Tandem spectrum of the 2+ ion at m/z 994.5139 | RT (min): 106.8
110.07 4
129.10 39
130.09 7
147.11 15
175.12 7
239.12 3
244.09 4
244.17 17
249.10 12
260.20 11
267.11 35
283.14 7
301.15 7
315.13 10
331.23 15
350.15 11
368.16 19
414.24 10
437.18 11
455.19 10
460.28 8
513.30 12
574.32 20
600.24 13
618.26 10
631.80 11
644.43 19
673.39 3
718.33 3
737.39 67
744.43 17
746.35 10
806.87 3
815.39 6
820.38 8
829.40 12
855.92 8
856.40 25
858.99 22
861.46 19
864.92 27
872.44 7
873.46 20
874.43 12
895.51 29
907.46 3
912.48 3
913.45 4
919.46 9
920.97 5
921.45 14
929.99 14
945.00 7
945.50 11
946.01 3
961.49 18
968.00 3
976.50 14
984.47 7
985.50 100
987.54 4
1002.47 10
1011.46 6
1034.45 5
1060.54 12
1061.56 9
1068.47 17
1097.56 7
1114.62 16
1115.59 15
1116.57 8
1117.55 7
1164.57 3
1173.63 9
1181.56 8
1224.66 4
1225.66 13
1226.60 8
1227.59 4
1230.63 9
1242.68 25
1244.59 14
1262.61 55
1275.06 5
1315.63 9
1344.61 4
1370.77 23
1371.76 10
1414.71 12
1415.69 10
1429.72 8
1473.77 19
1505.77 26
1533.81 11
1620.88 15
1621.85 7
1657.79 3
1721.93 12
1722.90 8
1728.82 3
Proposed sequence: EHTSYKQQLEAVNEAIK
Assignment confidence: 99%
Next best: none in contention
Modified residues: none
Matched intensity: 55%
Bonds covered: 16 of 16
From protein: Structural maintenance of chromosomes protein 2 (SMC2, O95347)
Protein's organism: Homo sapiens
Order taken from the database: none
Peak annotations:
ion	m/z
Imm-H	110.07
y1-18	129.10
y1-17	130.09
y1	147.11
a2	239.12
internal-NE	244.09
b2-18	249.10
y2	260.20
b2	267.11
internal-NEA	315.13
y3	331.23
b3-18	350.15
b3	368.16
b4-18	437.18
b4	455.19
y4	460.28
y5	574.32
b5-18	600.24
b5	618.26
y6	673.39
y7	744.43
b6	746.35
b14-18^2	820.38
b14^2	829.40
b15-18^2	855.92
b7-18	856.40
y15^2	861.46
b15^2	864.92
y8	873.46
y16-18^2	920.97
b16^2	921.45
y16^2	929.99
b8-18	984.47
p-18^2	985.50
b8	1002.47
y10	1114.62
y11-18	1224.66
y11-17	1225.66
b10-17	1227.59
y11	1242.68
b10	1244.59
b11	1315.63
y12	1370.77
b12	1414.71
y13	1533.81
y14	1620.88
b14	1657.79
y15	1721.93
b15	1728.82

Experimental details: The sample under study is from Homo sapiens. Fragmentation used: HCD.